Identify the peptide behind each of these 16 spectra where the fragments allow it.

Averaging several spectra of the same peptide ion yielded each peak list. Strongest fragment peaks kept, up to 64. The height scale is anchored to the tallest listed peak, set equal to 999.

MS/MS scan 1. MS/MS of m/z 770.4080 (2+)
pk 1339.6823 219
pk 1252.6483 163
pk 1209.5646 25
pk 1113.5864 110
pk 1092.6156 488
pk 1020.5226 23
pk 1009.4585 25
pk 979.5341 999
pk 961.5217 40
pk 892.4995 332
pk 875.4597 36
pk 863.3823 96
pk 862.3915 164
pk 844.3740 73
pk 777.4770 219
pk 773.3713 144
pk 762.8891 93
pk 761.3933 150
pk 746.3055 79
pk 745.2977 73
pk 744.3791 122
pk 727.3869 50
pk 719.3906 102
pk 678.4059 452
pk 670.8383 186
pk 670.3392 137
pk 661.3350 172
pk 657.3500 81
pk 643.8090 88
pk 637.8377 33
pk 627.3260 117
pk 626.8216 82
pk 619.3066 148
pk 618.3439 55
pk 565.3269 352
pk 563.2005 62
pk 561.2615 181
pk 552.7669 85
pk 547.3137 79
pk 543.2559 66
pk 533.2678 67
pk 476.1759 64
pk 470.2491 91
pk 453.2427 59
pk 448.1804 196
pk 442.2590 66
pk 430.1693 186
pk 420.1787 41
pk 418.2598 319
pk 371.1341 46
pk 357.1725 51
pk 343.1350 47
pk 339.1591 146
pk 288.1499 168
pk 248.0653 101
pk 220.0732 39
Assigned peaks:
418.2598,y4
565.3269,y5 +F
678.4059,y6 +I
777.4770,y7 +V
892.4995,y8 +D
979.5341,y9 +S
1092.6156,y10 +L
1252.6483,y11 +C[Carbamidomethyl]
626.8216,y11++
1339.6823,y12 +S
670.3392,y12++
288.1499,b3 +SLS
448.1804,b4 +C[Carbamidomethyl]
561.2615,b5 +L
862.3915,b8 +SDV
1209.5646,b11 +IFS
547.3137,y5-H2O
961.5217,y9-H2O
661.3350,y12-H2O++
430.1693,b4-H2O
543.2559,b5-H2O
745.2977,b7-H2O
844.3740,b8-H2O
420.1787,a4
533.2678,a5
761.3933,precursor-H2O++
220.0732,internal-SC[Carbamidomethyl]-CO
248.0653,internal-SC[Carbamidomethyl]
476.1759,internal-C[Carbamidomethyl]LSD
627.3260,y11++ isotope
670.8383,y12++ isotope
863.3823,b8 isotope
Interpretation: SLSC[Carbamidomethyl]LSDVIFSIAK (prob. 0.99)
Modifications: carbamidomethylation on C4
Theoretical neutral mass: 1538.8014 Da

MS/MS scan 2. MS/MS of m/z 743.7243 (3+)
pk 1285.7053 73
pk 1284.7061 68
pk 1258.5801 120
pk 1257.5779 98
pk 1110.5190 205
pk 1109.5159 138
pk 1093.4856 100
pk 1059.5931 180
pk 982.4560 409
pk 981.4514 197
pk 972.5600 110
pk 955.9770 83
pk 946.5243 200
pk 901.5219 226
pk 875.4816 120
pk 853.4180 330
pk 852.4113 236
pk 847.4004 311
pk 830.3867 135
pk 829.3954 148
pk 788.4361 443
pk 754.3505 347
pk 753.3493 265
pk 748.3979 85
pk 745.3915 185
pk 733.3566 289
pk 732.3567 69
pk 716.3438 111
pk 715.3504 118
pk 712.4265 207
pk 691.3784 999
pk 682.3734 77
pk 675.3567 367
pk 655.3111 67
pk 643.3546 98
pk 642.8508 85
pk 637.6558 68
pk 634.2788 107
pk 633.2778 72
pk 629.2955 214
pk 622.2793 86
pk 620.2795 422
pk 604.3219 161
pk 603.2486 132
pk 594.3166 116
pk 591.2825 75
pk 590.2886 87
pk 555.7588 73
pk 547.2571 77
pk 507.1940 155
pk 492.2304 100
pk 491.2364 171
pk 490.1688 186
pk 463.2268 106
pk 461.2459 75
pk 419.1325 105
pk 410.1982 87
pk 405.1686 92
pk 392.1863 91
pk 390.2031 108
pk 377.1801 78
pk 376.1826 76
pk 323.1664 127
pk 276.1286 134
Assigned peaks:
491.2364,y5
604.3219,y6 +I
675.3567,y7 +A
788.4361,y8 +L
901.5219,y9 +I
972.5600,y10 +A
1059.5931,y11 +S
594.3166,y12++ +Q
1284.7061,y13 +P
642.8508,y13++
691.3784,y14++ +P
276.1286,b2 +QF
507.1940,b4 +C[Carbamidomethyl]A
620.2795,b5 +I
733.3566,b6 +I
1257.5779,b11
682.3734,y14-H2O++
419.1325,b3-NH3
490.1688,b4-NH3
603.2486,b5-NH3
715.3504,b6-H2O
716.3438,b6-NH3
830.3867,b7-H2O
323.1664,internal-PPQ
410.1982,internal-PPQS
643.3546,y13++ isotope
1258.5801,b11 isotope
1285.7053,y13 isotope
Interpretation: QFC[Carbamidomethyl]AIIN[Deamidated]PPQSAILAIGSAEK (prob. 0.70); alternatively QFC[Carbamidomethyl]AIINPPQ[Deamidated]SAILAIGSAEK (prob. 0.30)
Positional isomers that this scan does not fully resolve.

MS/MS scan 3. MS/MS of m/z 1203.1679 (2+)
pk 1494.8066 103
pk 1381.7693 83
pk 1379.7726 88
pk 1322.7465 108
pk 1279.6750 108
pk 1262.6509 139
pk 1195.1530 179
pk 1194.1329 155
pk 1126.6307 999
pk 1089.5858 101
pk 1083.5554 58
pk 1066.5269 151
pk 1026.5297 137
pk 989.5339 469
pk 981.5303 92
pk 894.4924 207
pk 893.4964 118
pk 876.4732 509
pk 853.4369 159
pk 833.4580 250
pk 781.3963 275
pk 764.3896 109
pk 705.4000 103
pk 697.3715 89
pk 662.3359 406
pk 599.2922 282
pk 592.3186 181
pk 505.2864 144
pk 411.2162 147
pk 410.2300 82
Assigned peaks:
505.2864,y5
592.3186,y6 +S
705.4000,y7 +L
833.4580,y9 +GA
1126.6307,y12 +PPV
1322.7465,y14 +PV
1379.7726,y15 +G
1494.8066,y16 +D
989.5339,y21++
1089.5858,y23++ +SL
697.3715,b7
1026.5297,b10 +TLD
1083.5554,b11 +G
1279.6750,b13 +PV
410.2300,b4-H2O
411.2162,b4-NH3
781.3963,b8-NH3
893.4964,b9-H2O
894.4924,b9-NH3
1066.5269,b11-NH3
1262.6509,b13-NH3
1194.1329,precursor-H2O++
599.2922,internal-PTATLD
Interpretation: QVSLPTATLDGPVPPVGALSSALSK (prob. 0.90)
Modifications: none
Theoretical neutral mass: 2404.3213 Da

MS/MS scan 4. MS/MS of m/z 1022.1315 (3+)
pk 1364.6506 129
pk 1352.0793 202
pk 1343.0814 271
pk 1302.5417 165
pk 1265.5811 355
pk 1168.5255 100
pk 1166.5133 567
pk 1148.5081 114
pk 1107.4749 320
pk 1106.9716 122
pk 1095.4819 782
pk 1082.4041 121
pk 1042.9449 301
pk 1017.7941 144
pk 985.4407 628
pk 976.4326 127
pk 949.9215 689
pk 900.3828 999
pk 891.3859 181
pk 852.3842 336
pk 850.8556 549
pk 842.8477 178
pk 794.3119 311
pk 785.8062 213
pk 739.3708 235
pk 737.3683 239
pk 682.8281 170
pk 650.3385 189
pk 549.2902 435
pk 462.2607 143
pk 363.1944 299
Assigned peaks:
363.1944,y3 +TSR
462.2607,y4 +V
549.2902,y5 +S
650.3385,y6 +T
737.3683,y7 +S
852.3842,y8 +D
1095.4819,y10 +DQ
1166.5133,y11 +A
1265.5811,y12 +V
1364.6506,y13 +V
682.8281,y13++
739.3708,y14++ +I
1082.4041,b10
794.3119,b15++
850.8556,b16++ +I
900.3828,b17++ +V
949.9215,b18++ +V
985.4407,b19++ +A
1042.9449,b20++ +D
1106.9716,b21++ +Q
1148.5081,y11-H2O
891.3859,b17-H2O++
976.4326,b19-H2O++
1343.0814,b26-NH3++
Interpretation: SLADHDPC[Carbamidomethyl]ADPASSYIVVADQDSTSVTSR (prob. 0.90)
Modifications: carbamidomethylation on C8
Theoretical neutral mass: 3063.3727 Da

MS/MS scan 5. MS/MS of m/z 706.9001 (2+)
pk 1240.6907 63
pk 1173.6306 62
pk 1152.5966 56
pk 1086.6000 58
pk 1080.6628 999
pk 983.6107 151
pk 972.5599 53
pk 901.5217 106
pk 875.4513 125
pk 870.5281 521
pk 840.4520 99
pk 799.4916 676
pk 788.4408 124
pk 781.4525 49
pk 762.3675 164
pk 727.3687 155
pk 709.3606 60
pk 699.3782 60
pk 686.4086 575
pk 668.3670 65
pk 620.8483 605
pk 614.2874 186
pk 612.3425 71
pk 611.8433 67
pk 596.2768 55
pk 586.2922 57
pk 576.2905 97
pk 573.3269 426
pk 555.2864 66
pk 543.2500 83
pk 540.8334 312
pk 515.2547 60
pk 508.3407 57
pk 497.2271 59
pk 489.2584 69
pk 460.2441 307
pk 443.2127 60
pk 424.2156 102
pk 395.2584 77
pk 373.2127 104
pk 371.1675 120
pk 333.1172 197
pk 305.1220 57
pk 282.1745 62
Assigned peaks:
373.2127,y3 +PTR
460.2441,y4 +S
573.3269,y5 +L
686.4086,y6 +I
799.4916,y7 +L
870.5281,y8 +A
983.6107,y9 +L
1080.6628,y10 +P
540.8334,y10++
1240.6907,y11 +C[Carbamidomethyl]
620.8483,y11++
333.1172,b3 +TAC[Carbamidomethyl]
543.2500,b5 +PL
614.2874,b6 +A
727.3687,b7 +L
840.4520,b8 +I
611.8433,y11-H2O++
596.2768,b6-H2O
709.3606,b7-H2O
305.1220,a3
515.2547,a5
586.2922,a6
699.3782,a7
282.1745,internal-PLA
371.1675,internal-C[Carbamidomethyl]PL
395.2584,internal-PLAL
508.3407,internal-PLALI
612.3425,y11-H2O++ isotope
Interpretation: TAC[Carbamidomethyl]PLALILSPTR (prob. 0.99)
Modifications: carbamidomethylation on C3
Theoretical neutral mass: 1411.7857 Da

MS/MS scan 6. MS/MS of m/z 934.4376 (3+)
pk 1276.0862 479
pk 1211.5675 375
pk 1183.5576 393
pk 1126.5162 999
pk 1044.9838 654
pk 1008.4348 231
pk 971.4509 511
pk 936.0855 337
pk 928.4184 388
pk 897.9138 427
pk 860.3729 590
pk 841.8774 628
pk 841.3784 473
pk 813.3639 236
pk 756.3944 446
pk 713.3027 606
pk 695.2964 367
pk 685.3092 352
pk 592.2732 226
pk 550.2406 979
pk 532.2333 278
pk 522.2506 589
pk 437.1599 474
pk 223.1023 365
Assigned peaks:
756.3944,y6
841.3784,y15++
897.9138,y16++ +L
971.4509,y17++ +F
1044.9838,y18++ +F
1126.5162,y19++ +Y
1211.5675,y21++ +GL
1276.0862,y22++ +E
437.1599,b4
550.2406,b5 +L
713.3027,b6 +Y
860.3729,b7 +F
532.2333,b5-H2O
695.2964,b6-H2O
223.1023,a2
522.2506,a5
685.3092,a6
928.4184,precursor-H2O+++
841.8774,y15++ isotope
Interpretation: SYEGLYFFLGSYLSSSEDPDIHFK (prob. 0.90)
Modifications: none
Theoretical neutral mass: 2800.2908 Da

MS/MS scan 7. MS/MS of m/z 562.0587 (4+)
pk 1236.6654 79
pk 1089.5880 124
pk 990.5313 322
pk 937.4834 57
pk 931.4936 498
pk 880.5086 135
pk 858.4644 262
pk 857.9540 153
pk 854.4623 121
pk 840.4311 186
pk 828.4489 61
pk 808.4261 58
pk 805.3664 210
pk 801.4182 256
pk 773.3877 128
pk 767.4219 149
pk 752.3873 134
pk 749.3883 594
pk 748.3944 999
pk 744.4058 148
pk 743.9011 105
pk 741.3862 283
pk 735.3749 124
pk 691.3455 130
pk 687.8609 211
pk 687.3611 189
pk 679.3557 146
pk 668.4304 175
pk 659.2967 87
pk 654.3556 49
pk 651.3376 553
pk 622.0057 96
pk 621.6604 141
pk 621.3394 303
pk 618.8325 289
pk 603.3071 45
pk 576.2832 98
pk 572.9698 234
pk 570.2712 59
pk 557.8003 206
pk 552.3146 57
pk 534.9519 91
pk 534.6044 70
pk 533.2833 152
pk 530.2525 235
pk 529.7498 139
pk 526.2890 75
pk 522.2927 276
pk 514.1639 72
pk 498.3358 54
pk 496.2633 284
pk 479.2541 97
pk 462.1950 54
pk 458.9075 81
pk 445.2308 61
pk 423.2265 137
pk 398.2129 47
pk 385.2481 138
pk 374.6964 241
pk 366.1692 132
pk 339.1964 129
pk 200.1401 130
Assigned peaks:
423.2265,y3 +FTR
522.2927,y4 +V
651.3376,y5 +E
748.3944,y6 +P
374.6964,y6++
990.5313,y8 +NK
1089.5880,y9 +V
1236.6654,y10 +F
618.8325,y10++
687.3611,y11++ +H
743.9011,y12++ +L
496.2633,y12+++
801.4182,y13++ +D
534.6044,y13+++
857.9540,y14++ +L
931.4936,y15++ +F
621.3394,y15+++
654.3556,y16+++ +V
749.3883,b13++
858.4644,y7-H2O
735.3749,y12-NH3++
741.3862,b7-H2O
854.4623,b8-H2O
570.2712,b10-NH3++
200.1401,a2
557.8003,precursor-NH3++++
366.1692,internal-DLH
398.2129,internal-LHF
479.2541,internal-LDLH
687.8609,y11++ isotope
744.4058,y12++ isotope
Interpretation: QVGVFLDLHFVNKPEVFTR (prob. 0.99)
Modifications: none
Theoretical neutral mass: 2244.2055 Da

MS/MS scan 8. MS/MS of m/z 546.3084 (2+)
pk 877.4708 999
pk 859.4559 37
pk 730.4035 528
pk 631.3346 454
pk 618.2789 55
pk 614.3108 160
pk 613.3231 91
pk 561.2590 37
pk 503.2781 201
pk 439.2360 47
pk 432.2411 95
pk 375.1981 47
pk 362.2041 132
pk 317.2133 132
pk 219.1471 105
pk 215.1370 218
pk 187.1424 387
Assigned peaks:
317.2133,y3 +GIK
432.2411,y4 +D
503.2781,y5 +A
631.3346,y6 +Q
730.4035,y7 +V
877.4708,y8 +F
439.2360,y8++
215.1370,b2 +TL
362.2041,b3 +F
613.3231,y6-H2O
614.3108,y6-NH3
859.4559,y8-H2O
187.1424,a2
375.1981,internal-FVQ
Interpretation: TLFVQADGIK (prob. 0.99)
Modifications: none
Theoretical neutral mass: 1090.6023 Da

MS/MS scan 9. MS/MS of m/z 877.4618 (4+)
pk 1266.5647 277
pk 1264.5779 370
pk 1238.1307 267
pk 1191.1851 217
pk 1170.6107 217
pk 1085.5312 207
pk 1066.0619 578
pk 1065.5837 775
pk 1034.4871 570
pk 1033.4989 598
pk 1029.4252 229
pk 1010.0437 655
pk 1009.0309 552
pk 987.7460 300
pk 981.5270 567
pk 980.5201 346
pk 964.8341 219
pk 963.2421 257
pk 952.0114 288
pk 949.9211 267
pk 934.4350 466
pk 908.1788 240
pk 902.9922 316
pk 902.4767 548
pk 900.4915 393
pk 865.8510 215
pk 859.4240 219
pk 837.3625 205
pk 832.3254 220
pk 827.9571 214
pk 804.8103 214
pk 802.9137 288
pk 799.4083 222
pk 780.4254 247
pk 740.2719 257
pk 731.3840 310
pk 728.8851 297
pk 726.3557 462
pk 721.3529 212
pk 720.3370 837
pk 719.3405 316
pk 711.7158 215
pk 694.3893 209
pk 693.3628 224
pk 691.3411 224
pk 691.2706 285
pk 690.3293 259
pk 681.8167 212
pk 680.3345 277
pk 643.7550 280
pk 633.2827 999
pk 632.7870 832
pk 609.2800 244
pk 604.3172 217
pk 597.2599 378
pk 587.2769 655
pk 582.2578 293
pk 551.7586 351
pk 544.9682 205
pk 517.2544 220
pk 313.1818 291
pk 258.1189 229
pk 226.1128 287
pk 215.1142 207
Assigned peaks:
900.4915,y7
693.3628,y12++
728.8851,y13++ +A
902.4767,y16++ +FTV
952.0114,y17++ +V
980.5201,y18++ +G
1009.0309,y19++ +G
1065.5837,y20++ +I
719.3405,b6
934.4350,b8 +TN
1033.4989,b9 +V
517.2544,b9++
597.2599,b10++ +C[Carbamidomethyl]
1264.5779,b11 +A
632.7870,b11++
1085.5312,y9-NH3
680.3345,b12-H2O++
691.3411,a6
633.2827,b11++ isotope
902.9922,y16++ isotope
1034.4871,b9 isotope
Interpretation: SFSHFITNVC[Carbamidomethyl]AIIGGVFTVAGILDSIFHNTLR (prob. 0.90)
Modifications: carbamidomethylation on C10
Theoretical neutral mass: 3505.8180 Da

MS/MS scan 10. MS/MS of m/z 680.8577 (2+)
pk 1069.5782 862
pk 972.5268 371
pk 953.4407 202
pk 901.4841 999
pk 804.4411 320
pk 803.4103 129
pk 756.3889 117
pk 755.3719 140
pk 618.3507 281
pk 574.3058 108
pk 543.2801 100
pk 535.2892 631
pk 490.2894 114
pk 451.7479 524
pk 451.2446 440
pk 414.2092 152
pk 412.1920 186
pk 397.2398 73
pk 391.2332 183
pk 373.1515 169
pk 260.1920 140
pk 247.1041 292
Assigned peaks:
260.1920,y2 +LK
391.2332,y3 +M
490.2894,y4 +V
618.3507,y5 +Q
804.4411,y6 +W
901.4841,y7 +P
451.2446,y7++
972.5268,y8 +A
1069.5782,y9 +P
535.2892,y9++
953.4407,b8-NH3
412.1920,internal-PWQ
414.2092,internal-WQV
755.3719,internal-PWQVML
Interpretation: QYPAPWQVMLK (prob. 0.99)
Modifications: none
Theoretical neutral mass: 1359.7009 Da

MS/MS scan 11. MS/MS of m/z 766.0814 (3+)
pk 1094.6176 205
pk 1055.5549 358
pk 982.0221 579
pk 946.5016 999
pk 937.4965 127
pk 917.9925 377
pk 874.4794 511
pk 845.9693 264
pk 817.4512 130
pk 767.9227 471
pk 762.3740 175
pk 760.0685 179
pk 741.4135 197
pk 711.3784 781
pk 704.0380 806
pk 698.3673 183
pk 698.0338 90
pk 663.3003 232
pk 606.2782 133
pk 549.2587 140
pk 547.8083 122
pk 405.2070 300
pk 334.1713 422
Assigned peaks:
741.4135,y7
1094.6176,y11
547.8083,y11++
711.3784,y14++ +PTE
767.9227,y15++ +L
817.4512,y16++ +V
845.9693,y17++ +G
874.4794,y18++ +G
917.9925,y19++ +S
946.5016,y20++ +G
982.0221,y21++ +A
1055.5549,y22++ +F
704.0380,y22+++
334.1713,b3 +SVF
405.2070,b4 +A
549.2587,b6 +GS
606.2782,b7 +G
663.3003,b8 +G
762.3740,b9 +V
937.4965,y20-H2O++
760.0685,precursor-H2O+++
Interpretation: SVFAGSGGVLPTEPAGKPVIAADR (prob. 0.90)
Modifications: none
Theoretical neutral mass: 2295.2223 Da

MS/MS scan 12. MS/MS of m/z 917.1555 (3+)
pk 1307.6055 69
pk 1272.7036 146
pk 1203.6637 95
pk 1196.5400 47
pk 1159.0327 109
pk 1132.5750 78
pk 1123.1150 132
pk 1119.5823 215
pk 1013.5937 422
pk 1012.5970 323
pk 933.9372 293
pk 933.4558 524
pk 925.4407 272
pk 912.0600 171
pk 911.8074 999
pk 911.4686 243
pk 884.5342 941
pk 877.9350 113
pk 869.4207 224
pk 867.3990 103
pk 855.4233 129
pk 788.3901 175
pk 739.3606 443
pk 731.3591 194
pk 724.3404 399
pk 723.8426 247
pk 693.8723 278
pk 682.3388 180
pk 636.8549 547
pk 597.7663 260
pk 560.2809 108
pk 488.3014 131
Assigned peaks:
488.3014,y4
884.5342,y8
1012.5970,y9 +Q
1272.7036,y11 +PY
636.8549,y11++
693.8723,y12++ +N
1123.1150,y21++
682.3388,b15++
739.3606,b16++ +N
869.4207,b18++ +PY
933.4558,b19++ +Q
911.4686,precursor-NH3+++
Interpretation: SATSSAGPLHGVALNNPYQPLSVIDLK (prob. 0.60)

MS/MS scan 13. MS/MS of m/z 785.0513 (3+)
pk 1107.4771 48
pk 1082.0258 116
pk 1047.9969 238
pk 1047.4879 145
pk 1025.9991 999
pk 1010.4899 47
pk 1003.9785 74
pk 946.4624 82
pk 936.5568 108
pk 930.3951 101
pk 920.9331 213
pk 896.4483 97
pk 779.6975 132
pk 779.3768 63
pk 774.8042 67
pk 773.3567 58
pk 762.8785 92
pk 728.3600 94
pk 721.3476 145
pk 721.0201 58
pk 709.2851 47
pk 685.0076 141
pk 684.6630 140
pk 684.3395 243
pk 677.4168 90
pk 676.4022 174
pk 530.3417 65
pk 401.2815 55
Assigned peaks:
401.2815,y3 +LLR
676.4022,y5 +FQ
936.5568,y7 +FL
762.8785,y11++
920.9331,y14++ +SND
1025.9991,y16++ +PL
684.3395,y16+++
709.2851,b12++
677.4168,y5 isotope
684.6630,y16+++ isotope
685.0076,y16+++ 2nd isotope
Interpretation: SSQPLSNDHC[Carbamidomethyl]QYFLFQLLR (prob. 0.90)
Modifications: carbamidomethylation on C10
Theoretical neutral mass: 2352.1321 Da

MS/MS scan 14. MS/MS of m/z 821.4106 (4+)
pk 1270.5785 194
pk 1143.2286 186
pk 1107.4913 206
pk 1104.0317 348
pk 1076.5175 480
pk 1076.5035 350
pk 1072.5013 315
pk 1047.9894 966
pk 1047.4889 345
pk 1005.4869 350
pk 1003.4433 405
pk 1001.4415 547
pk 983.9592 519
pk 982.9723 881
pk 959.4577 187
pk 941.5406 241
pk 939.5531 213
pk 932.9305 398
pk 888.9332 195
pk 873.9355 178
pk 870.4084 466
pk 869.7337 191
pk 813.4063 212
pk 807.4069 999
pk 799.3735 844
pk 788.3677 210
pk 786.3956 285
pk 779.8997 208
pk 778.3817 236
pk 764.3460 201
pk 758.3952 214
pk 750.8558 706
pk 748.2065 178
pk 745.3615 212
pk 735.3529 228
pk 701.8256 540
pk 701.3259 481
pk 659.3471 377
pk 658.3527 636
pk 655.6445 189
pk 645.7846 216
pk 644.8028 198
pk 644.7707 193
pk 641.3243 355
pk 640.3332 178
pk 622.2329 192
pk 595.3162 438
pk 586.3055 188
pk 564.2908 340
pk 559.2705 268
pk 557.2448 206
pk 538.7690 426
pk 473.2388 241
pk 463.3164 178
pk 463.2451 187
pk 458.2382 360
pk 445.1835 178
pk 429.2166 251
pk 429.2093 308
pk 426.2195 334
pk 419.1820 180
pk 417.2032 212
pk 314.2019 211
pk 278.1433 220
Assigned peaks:
426.2195,y3 +NHR
557.2448,y4 +M
799.3735,y6 +EL
870.4084,y7 +A
1001.4415,y8 +M
1072.5013,y9 +A
644.8028,y11++ +ES
701.3259,y12++ +L
750.8558,y13++ +V
807.4069,y14++ +L
888.9332,y15++ +Y
982.9723,y17++ +TS
655.6445,y17+++
1047.4889,y18++ +E
1104.0317,y19++ +I
314.2019,b3 +SLL
559.2705,b5 +MN
658.3527,b6 +V
1005.4869,b9 +FEA
1076.5175,b10 +A
1270.5785,y11-H2O
640.3332,b6-H2O
641.3243,b6-NH3
788.3677,b7-NH3
419.1820,internal-FEAA
458.2382,internal-LMNV
463.2451,internal-SYLV
659.3471,b6 isotope
701.8256,y12++ isotope
Interpretation: SLLMNVFEAAIETSYLVLESAMAELMNHR (prob. 0.99)
Modifications: none
Theoretical neutral mass: 3281.6134 Da

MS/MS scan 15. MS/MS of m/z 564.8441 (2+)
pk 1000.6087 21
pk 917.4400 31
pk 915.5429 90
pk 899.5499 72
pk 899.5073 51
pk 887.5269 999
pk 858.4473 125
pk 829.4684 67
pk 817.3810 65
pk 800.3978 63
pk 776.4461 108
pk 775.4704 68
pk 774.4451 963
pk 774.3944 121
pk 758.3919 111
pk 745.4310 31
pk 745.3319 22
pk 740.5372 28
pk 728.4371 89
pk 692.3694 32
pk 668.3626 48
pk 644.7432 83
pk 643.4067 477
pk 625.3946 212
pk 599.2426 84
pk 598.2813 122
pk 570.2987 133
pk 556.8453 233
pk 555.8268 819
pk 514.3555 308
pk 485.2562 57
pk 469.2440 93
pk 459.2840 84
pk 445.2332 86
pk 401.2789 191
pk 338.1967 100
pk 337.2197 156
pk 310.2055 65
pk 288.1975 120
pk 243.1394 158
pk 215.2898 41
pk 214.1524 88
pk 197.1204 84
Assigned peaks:
288.1975,y2 +LR
401.2789,y3 +L
514.3555,y4 +I
643.4067,y5 +E
774.4451,y6 +M
887.5269,y7 +L
1000.6087,y8 +L
625.3946,y5-H2O
337.2197,b3-H2O
338.1967,b3-NH3
469.2440,b4-NH3
598.2813,b5-NH3
214.1524,a2
555.8268,precursor-H2O++
Interpretation: QLLMEILLR (prob. 0.99)
Modifications: none
Theoretical neutral mass: 1127.6737 Da

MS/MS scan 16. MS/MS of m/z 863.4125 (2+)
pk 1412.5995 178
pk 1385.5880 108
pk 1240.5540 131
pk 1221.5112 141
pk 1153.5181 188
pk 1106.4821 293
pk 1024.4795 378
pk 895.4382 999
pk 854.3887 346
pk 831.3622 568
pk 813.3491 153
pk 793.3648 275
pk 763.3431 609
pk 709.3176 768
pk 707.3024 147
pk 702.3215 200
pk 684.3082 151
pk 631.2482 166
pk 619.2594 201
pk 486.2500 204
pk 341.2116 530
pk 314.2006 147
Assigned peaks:
341.2116,y3 +PPK
895.4382,y8
1024.4795,y9 +E
1153.5181,y10 +E
1240.5540,y11 +S
1412.5995,y13 +GD
763.3431,y14++ +L
314.2006,b3 +SLL
486.2500,b5 +GD
702.3215,b7 +SE
831.3622,b8 +E
1385.5880,b13
684.3082,b7-H2O
813.3491,b8-H2O
854.3887,precursor-H2O++
Interpretation: SLLGDSEEPEEQAPPK (prob. 0.90)
Modifications: none
Theoretical neutral mass: 1724.8105 Da

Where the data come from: Sample organism: Zea mays. For these spectra the fragmentation method was CID.